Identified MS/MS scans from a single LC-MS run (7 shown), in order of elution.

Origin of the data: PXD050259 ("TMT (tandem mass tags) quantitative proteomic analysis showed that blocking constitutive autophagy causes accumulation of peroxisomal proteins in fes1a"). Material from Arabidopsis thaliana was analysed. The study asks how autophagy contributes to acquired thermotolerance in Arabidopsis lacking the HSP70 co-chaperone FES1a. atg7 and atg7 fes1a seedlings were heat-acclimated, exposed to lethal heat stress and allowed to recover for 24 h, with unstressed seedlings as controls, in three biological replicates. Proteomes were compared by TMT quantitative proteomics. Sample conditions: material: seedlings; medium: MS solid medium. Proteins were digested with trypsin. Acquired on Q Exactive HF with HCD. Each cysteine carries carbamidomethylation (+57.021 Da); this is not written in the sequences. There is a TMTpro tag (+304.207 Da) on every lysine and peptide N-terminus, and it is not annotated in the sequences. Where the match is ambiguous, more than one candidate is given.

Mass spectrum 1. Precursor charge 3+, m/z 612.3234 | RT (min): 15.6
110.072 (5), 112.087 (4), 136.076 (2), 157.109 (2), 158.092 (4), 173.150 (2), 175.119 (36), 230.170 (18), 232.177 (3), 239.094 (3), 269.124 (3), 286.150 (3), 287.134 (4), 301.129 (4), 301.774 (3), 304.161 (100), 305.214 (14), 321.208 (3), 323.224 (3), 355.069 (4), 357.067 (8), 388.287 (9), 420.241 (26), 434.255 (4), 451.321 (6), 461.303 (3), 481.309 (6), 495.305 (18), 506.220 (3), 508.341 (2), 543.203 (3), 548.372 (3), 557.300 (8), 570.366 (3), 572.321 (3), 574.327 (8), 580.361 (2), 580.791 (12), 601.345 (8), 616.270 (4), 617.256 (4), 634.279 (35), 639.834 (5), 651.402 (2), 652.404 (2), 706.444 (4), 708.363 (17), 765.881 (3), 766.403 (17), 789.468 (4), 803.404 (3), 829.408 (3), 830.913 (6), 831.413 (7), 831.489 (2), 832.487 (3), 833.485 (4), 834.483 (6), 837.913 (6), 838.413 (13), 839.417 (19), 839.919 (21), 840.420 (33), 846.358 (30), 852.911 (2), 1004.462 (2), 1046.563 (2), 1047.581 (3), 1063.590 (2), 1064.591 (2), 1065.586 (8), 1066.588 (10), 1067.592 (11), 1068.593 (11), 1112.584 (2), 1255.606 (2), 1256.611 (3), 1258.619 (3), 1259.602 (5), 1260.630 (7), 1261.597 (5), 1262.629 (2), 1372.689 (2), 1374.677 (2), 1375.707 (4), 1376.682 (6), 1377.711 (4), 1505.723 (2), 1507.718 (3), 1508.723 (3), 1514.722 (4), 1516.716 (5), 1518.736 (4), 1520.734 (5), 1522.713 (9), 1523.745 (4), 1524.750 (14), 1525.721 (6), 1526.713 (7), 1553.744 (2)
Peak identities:
m/z 175.119: y1 +R
m/z 304.161: y2 +E
m/z 506.220: y4 +SD
m/z 634.279: y5 +Q
m/z 846.358: y7 +PD
m/z 639.834: y8^2 +K
m/z 708.363: y9^2 +H
m/z 420.241: b1 +D
m/z 557.300: b2 +H
m/z 495.305: b3^2 +K
m/z 601.345: b5^2 +PD
m/z 766.403: b8^2 +QSD
m/z 157.109: y1-H2O
m/z 158.092: y1-NH3
m/z 286.150: y2-H2O
m/z 287.134: y2-NH3
m/z 616.270: y5-H2O
m/z 617.256: y5-NH3
m/z 543.203: internal-PDQSD
m/z 570.366: internal-HK
m/z 110.072: imm H
m/z 112.087: imm R-NH3
m/z 305.214: intact tag
Matches:
1) DHKPDQSDER	99%
Bonds covered: 7 of 9
Observed mass: 1833.948 Da
Order taken from the database: P4-D5, S7-D8

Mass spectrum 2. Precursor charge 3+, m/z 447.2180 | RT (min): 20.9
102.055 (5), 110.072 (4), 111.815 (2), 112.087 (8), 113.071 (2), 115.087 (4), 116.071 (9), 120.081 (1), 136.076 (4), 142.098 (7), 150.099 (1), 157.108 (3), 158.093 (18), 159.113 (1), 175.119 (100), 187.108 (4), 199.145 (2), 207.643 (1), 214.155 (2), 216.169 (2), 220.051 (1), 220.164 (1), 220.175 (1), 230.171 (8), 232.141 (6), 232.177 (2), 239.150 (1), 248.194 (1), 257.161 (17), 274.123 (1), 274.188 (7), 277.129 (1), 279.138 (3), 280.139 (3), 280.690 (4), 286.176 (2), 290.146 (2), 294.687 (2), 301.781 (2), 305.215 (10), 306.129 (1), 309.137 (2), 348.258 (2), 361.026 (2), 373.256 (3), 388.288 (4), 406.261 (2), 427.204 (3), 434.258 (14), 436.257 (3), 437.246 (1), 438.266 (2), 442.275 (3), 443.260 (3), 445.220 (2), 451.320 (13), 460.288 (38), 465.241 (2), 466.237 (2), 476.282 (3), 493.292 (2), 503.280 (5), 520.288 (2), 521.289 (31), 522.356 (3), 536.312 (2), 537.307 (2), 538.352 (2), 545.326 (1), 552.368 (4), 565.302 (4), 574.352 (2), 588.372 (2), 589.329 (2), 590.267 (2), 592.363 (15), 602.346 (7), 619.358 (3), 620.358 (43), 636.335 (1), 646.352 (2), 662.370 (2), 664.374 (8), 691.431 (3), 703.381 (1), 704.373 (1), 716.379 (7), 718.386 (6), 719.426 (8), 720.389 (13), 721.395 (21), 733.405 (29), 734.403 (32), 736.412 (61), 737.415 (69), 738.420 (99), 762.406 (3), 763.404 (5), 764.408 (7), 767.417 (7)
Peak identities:
m/z 175.119: y1 +R
m/z 290.146: y2 +D
m/z 427.204: y3 +H
m/z 590.267: y4 +Y
m/z 436.257: b1 +M
m/z 565.302: b2 +E
m/z 636.335: b3 +A
m/z 157.108: y1-H2O
m/z 158.093: y1-NH3
m/z 537.307: a2
m/z 102.055: imm E
m/z 110.072: imm H
m/z 112.087: imm R-NH3
m/z 136.076: imm Y
m/z 305.215: intact tag
Matches:
1) MEANYHDR	98%
Bonds covered: 7 of 7
Observed mass: 1338.632 Da
Order taken from the database: none

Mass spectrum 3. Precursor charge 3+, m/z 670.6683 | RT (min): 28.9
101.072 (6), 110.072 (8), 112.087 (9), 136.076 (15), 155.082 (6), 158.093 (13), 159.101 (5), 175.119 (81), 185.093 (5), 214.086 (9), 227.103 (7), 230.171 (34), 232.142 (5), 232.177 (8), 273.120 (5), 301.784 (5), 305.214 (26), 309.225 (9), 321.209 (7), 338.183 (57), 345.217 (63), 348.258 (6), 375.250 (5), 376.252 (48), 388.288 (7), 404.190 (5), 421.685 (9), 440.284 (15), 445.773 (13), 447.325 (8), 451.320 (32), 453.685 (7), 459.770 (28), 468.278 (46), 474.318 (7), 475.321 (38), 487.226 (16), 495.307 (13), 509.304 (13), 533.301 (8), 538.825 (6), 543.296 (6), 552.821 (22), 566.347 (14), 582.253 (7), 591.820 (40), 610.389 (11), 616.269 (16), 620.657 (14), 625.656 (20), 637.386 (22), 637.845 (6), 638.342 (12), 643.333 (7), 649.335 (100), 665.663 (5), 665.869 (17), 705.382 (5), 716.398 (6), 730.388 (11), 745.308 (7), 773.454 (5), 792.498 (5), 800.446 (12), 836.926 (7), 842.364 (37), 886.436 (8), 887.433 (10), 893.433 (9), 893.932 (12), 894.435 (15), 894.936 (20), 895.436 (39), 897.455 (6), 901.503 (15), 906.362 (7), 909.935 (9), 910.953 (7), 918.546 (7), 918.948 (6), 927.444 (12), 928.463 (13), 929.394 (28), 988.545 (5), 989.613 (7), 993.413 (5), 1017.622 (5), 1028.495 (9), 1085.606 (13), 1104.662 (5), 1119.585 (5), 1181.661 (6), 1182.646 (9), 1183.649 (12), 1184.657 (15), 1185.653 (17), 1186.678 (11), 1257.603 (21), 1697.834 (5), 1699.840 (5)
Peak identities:
m/z 175.119: y1 +R
m/z 404.190: y3 +ND
m/z 906.362: y7
m/z 453.685: y7^2
m/z 345.217: b3^2 +RID
m/z 459.770: b5^2 +TQ
m/z 509.304: b6^2 +V
m/z 552.821: b7^2 +S
m/z 665.869: b9^2 +PE
m/z 730.388: b10^2 +E
m/z 158.093: y1-NH3
m/z 273.120: y2-NH3
m/z 487.226: y4-CH4SO
m/z 616.269: y5-CH4SO
m/z 745.308: y6-CH4SO
m/z 842.364: y7-CH4SO
m/z 421.685: y7-CH4SO^2
m/z 929.394: y8-CH4SO
m/z 773.454: b4-NH3
m/z 901.503: b5-NH3
m/z 1184.657: b8-NH3
m/z 909.935: b13-NH3^2
m/z 649.335: precursor-CH4SO^3
m/z 101.072: imm Q
m/z 112.087: imm R-NH3
m/z 305.214: intact tag
m/z 1185.653: b8-NH3 iso1
Matches:
1) RIDTQVSPEEM(ox)NDR	99%
Bonds covered: 8 of 13
Observed mass: 2008.983 Da
Order taken from the database: R1-D3, T4-Q5, P8-E9, N12-D13

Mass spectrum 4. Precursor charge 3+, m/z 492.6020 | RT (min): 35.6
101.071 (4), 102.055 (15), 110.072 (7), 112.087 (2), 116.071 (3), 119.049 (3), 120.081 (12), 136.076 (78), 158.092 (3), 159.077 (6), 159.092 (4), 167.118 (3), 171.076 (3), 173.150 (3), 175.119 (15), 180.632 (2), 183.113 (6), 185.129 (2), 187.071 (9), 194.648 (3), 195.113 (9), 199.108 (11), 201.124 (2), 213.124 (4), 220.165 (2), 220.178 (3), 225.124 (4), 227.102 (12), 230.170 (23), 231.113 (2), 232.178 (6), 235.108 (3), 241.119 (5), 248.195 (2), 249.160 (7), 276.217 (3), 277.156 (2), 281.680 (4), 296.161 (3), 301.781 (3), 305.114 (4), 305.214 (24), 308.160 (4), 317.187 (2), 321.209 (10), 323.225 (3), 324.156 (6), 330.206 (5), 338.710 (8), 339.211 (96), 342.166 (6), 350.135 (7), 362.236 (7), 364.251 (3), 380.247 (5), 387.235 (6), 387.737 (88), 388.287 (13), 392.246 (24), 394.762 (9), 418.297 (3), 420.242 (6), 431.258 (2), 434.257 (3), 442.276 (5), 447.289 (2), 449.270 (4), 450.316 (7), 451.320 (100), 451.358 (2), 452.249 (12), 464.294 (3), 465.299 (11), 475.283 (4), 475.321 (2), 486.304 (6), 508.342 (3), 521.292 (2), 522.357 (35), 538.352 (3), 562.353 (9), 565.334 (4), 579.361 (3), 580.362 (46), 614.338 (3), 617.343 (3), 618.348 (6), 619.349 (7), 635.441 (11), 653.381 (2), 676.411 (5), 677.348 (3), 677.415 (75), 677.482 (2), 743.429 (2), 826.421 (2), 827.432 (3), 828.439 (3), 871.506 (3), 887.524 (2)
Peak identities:
m/z 451.320: y1 +K
m/z 538.352: y2 +S
m/z 653.381: y3 +D
m/z 452.249: b1 +M(ox)
m/z 565.334: b2 +L
m/z 102.055: imm E
m/z 305.214: intact tag
Matches:
1) M(ox)LEEDSK	90%
Bonds covered: 5 of 6
Observed mass: 1474.784 Da
Order taken from the database: none

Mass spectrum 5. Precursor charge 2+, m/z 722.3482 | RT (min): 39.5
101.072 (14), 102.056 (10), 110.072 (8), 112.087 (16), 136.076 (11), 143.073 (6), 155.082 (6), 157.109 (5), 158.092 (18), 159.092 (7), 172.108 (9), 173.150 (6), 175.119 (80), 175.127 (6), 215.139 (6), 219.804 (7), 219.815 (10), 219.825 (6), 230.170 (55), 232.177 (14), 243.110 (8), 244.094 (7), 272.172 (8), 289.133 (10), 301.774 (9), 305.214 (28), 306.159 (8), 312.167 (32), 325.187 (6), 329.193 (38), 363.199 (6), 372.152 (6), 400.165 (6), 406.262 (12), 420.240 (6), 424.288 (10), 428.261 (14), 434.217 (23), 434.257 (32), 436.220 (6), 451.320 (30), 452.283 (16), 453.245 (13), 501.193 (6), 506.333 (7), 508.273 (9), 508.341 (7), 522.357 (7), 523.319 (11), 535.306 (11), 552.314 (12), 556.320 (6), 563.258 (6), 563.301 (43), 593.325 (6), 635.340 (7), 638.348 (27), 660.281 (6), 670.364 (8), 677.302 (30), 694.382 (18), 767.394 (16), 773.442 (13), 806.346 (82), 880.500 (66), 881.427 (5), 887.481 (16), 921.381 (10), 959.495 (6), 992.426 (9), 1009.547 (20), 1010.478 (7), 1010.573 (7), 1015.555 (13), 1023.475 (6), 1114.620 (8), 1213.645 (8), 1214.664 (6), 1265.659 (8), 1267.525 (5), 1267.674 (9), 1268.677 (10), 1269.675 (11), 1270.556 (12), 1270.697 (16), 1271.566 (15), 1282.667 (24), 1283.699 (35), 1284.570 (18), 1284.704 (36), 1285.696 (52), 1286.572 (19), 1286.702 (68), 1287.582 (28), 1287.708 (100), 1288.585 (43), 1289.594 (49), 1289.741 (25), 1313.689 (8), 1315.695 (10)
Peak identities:
m/z 175.119: y1 +R
m/z 306.159: y2 +M
m/z 434.217: y3 +Q
m/z 563.258: y4 +E
m/z 677.302: y5 +N
m/z 806.346: y6 +E
m/z 921.381: y7 +D
m/z 452.283: b1 +F
m/z 523.319: b2 +A
m/z 638.348: b3 +D
m/z 767.394: b4 +E
m/z 881.427: b5 +N
m/z 1010.478: b6 +E
m/z 157.109: y1-H2O
m/z 158.092: y1-NH3
m/z 289.133: y2-NH3
m/z 660.281: y5-NH3
m/z 424.288: a1
m/z 372.152: internal-NEQ
m/z 501.193: internal-ENEQ
m/z 101.072: imm Q
m/z 102.056: imm E
m/z 112.087: imm R-NH3
m/z 305.214: intact tag
Matches:
1) FADENEQMR	99%
Bonds covered: 8 of 8
Observed mass: 1442.682 Da
Order taken from the database: none
Further peaks fit a co-eluting peptide: EEPLNQVPGR/2 at m/z 721.90, with y3 329.193, y4 428.261, y5 556.320, b2 563.301, y6 670.364, y8 880.500, b5 887.481, y9 1009.547, b9 1268.677

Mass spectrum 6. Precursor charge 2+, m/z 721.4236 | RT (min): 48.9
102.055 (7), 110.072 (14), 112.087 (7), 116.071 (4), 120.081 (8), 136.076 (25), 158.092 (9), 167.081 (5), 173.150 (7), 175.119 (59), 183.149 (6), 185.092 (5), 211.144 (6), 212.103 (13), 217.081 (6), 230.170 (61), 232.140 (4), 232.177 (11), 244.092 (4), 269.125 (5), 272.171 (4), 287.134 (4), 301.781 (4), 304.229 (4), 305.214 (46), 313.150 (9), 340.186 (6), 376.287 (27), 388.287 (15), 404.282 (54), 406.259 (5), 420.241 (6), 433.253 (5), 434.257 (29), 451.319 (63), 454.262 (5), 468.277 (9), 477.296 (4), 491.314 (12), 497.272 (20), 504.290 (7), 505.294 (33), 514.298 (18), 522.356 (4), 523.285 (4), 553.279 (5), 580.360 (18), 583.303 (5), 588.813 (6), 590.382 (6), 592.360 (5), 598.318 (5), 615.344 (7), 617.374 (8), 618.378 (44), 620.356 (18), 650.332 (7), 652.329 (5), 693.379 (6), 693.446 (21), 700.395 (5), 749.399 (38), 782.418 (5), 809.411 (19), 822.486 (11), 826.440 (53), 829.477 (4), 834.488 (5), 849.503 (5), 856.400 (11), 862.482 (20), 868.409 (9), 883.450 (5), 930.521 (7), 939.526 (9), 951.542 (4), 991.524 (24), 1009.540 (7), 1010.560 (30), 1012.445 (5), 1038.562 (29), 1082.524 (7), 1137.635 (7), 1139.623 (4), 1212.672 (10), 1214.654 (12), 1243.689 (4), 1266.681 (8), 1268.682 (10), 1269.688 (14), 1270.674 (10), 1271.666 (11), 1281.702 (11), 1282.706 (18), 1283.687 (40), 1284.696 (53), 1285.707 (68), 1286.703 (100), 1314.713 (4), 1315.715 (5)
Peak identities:
m/z 451.319: y1 +K
m/z 580.360: y2 +E
m/z 693.446: y3 +L
m/z 822.486: y4 +E
m/z 1038.562: y6 +SE
m/z 404.282: b1 +V
m/z 491.314: b2 +S
m/z 620.356: b3 +E
m/z 749.399: b4 +E
m/z 862.482: b5 +L
m/z 991.524: b6 +E
m/z 376.287: a1
m/z 592.360: a3
m/z 834.488: a5
m/z 102.055: imm E
m/z 305.214: intact tag
Matches:
1) VSEELEK	99%
Bonds covered: 6 of 6
Observed mass: 1440.833 Da
Order taken from the database: none
Further peaks fit a co-eluting peptide: EAIPNTPLER/2 at m/z 722.41, with y1 175.119, b2 505.294, y4 514.298, y5 615.344, b3 618.378, y7 826.440, b5 829.477, b6 930.521, y8 939.526, y9 1010.560

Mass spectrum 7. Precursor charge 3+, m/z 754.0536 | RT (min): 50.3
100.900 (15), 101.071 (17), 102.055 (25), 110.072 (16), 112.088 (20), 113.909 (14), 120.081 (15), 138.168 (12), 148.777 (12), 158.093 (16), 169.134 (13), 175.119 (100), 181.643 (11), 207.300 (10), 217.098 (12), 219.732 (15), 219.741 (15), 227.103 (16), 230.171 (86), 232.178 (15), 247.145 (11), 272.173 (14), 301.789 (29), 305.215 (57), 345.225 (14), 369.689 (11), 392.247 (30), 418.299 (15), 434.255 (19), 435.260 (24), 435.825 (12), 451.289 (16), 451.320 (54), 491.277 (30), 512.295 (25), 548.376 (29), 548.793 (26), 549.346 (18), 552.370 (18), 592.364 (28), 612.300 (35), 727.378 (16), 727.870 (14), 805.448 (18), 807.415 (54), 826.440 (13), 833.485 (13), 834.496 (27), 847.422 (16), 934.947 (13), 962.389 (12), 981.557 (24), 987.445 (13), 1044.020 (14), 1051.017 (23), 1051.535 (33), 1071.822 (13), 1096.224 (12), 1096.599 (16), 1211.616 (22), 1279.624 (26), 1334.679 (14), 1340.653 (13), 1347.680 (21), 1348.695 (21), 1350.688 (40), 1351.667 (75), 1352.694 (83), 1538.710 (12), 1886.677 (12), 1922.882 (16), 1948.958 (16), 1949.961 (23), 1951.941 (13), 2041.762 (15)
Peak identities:
m/z 175.119: y1 +R
m/z 981.557: y6
m/z 491.277: y6^2
m/z 548.793: y7^2 +D
m/z 1211.616: y8 +D
m/z 1340.653: y9 +E
m/z 727.378: y10^2 +L
m/z 934.947: y15^2
m/z 392.247: b1 +S
m/z 807.415: b6
m/z 1538.710: b13
m/z 158.093: y1-NH3
m/z 833.485: y5-NH3
m/z 102.055: imm E
m/z 112.088: imm R-NH3
m/z 305.215: intact tag
Matches:
1) SGGSVDLEDDMAGKDR	99%
Bonds covered: 8 of 15
Observed mass: 2259.139 Da
Order taken from the database: G2-D6, M11-G13, K14-D15